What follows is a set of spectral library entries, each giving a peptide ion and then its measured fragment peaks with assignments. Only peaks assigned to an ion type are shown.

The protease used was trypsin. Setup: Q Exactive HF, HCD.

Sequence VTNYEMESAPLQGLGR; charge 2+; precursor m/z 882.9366
136.076|21(imm Y)  173.129|6(a(2))  175.119|6(y(1))  216.098|11(int. TN)
228.134|6(int. GLG)  232.141|12(y(2))  250.119|9(int. NY-CO)  278.113|9(int. NY)
293.114|11(int. YE)  297.156|12(b(3)-H2O)  379.161|7(int. TNY)  402.245|25(y(4))
407.156|7(int. NYE)  508.205|7(int. TNYE)  740.441|100(y(7))  811.477|33(y(8))
898.513|58(y(9))  1027.546|34(y(10))  1158.593|48(y(11))  1287.631|19(y(12))
Estimated probability: 99%